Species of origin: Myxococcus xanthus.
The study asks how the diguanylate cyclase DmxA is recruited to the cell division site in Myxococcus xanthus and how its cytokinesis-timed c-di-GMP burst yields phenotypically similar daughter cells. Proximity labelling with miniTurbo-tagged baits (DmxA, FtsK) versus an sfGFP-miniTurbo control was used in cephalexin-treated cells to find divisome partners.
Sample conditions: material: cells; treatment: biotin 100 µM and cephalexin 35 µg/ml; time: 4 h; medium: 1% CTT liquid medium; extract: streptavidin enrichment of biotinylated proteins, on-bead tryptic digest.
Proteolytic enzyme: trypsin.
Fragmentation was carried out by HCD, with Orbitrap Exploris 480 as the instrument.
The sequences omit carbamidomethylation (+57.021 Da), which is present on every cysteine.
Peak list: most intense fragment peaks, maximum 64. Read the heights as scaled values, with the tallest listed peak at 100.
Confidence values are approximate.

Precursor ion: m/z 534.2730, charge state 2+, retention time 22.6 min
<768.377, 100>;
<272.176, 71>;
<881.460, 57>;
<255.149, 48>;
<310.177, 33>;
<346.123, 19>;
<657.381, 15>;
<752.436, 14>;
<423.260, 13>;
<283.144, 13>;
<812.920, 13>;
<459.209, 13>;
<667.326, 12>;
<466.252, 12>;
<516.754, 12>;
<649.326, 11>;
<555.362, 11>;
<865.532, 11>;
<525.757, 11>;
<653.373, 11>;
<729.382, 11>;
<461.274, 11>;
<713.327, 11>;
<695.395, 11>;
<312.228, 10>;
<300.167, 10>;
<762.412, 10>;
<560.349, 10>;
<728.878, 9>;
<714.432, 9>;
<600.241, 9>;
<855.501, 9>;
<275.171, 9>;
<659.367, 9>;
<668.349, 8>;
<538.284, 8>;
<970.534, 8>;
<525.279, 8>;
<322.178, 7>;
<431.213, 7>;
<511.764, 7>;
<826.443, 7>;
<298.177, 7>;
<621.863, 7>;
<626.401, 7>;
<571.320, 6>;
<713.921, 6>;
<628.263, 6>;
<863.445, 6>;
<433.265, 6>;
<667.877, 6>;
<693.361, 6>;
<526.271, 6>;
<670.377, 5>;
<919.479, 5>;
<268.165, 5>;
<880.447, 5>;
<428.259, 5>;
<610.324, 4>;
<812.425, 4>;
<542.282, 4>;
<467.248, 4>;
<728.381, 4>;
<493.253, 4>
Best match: WLTEDIYK - 0.99
Modified residues: none; Elemental formula: C51H74N10O15; Explained intensity: 45%; Cleavages seen: 6 of 7; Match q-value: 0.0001; Observed mass: 1066.531 Da
Assigned peaks:
y2 +YK: 310.177
y3 +I: 423.260
y4 +D: 538.284
y5 +E: 667.326
y6 +T: 768.377
y7 +L: 881.460
b2 +WL: 300.167
y5-H2O: 649.326
y7-H2O: 863.445
a2: 272.176
precursor-NH3^2: 525.757
internal-TED: 346.123
internal-LTED: 459.209